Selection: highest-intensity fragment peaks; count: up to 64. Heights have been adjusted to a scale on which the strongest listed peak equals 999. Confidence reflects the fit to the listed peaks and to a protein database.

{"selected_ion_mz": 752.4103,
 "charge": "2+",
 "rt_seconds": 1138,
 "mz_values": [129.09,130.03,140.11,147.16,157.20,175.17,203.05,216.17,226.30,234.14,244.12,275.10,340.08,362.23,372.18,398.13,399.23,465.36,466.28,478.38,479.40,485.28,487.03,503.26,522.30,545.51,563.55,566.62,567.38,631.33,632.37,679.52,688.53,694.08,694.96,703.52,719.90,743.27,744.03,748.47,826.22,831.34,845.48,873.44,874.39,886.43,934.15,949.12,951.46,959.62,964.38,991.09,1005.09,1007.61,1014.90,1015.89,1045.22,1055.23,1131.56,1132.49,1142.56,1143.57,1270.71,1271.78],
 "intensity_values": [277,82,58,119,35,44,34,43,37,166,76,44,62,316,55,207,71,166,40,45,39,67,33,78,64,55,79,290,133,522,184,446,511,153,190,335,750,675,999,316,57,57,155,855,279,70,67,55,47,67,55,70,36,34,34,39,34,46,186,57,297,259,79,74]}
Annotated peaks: 147.16: y1; 234.14: y2; 362.23: y3; 631.33: y6; 959.62: y9; 244.12: b2; 632.37: b6; 873.44: b8; 1142.56: b11; 1270.71: b12; 679.52: b13^2+; 845.48: a8; 129.09: a1 or y1-H2O; 743.27: p-H2O^2+; 874.39: b8 M+1; 1143.57: b11 M+1; 1271.78: b12 M+1
Assignment: RSSTLSQLPGDKSK (prob. 99%)
Mods: none | Formula: C62H110N20O23 | Calculated mass: 1502.8053 Da | Error: +0.5 ppm | Share of listed intensity explained: 44% | Bonds covered: 7 of 13 | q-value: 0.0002 | Source protein: C-Jun-amino-terminal kinase-interacting protein 4 (Spag9, Q58A65) | Protein's organism: Mus musculus | Neutral mass: 1502.806 Da | Stretches of unproven order: R1-S2, S3-L5, Q7-L8, P9-D11

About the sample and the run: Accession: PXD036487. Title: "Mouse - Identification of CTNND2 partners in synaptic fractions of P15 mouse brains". Sampled organism(s): Mus musculus. Conditions of this sample: strain: Swiss; material: brain synaptic membrane fraction; time: postnatal day 15. Proteins were subjected to digestion with trypsin. Instrument: Orbitrap Fusion; fragmentation: HCD. The fragment scans are low resolution (about ±0.5 m/z).